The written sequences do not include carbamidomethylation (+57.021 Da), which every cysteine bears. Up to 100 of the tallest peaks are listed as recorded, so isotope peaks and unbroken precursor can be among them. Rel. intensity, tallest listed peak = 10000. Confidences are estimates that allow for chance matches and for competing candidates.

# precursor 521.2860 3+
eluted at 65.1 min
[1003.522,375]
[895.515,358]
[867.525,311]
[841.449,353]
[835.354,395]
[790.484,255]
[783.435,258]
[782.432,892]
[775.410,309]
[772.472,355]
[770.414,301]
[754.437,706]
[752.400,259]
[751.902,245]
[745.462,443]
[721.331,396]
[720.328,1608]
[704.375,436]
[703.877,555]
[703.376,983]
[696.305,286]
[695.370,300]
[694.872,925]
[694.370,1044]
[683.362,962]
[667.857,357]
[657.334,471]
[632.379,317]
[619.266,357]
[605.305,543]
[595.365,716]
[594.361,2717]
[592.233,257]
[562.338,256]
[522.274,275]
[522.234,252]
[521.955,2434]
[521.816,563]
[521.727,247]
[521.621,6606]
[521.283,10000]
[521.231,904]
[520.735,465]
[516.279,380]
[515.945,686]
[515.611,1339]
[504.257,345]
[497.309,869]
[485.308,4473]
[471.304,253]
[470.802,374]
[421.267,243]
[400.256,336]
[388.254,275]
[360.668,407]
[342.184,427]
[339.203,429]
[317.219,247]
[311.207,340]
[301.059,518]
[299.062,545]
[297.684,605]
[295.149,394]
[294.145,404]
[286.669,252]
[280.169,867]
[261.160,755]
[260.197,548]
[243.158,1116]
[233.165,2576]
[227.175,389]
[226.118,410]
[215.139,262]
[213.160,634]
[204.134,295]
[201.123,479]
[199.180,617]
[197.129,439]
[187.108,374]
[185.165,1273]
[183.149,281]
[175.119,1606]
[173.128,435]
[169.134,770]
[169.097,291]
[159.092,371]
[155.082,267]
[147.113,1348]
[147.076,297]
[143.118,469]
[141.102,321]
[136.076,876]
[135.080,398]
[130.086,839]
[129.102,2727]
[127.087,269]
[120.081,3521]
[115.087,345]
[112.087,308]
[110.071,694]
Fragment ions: 175.119 (y(1)), 280.169 (y(4)²⁺), 667.857 (y(11)²⁺), 703.376 (y(12)²⁺), 504.257 (b(4)), 605.305 (b(5)), 775.410 (b(7)), 1003.522 (b(9)), 694.370 (b(12)²⁺), 657.334 (y(5)-NH3), 770.414 (y(6)-NH3), 841.449 (y(7)-NH3), 515.611 (precursor-NH3³⁺), 521.283 (precursor³⁺), 112.087 (immonium R-NH3), 120.081 (immonium F), 515.945 (precursor-NH3³⁺ isotope), 516.279 (precursor-NH3³⁺ 2nd isotope), 521.621 (precursor³⁺ isotope), 521.955 (precursor³⁺ 2nd isotope), 694.872 (b(12)²⁺ isotope), 695.370 (b(12)²⁺ 2nd isotope), 703.877 (y(12)²⁺ isotope), 704.375 (y(12)²⁺ 2nd isotope)
Best match: RAFETVALDRLDR (tentative); or RAFETVAIDRLDR (tentative)
Mass alone cannot separate the I and L versions.
Neutral mass: 1560.836 Da

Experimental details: The analysed material came from Bos taurus. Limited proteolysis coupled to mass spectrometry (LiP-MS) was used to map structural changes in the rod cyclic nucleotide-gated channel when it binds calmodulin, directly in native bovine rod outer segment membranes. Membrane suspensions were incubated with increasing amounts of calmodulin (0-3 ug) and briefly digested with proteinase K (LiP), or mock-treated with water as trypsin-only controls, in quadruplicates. Sample conditions: material: rod outer segment membranes. The enzyme used for digestion was trypsin. MS instrument: Orbitrap Exploris 480 | fragmentation: HCD.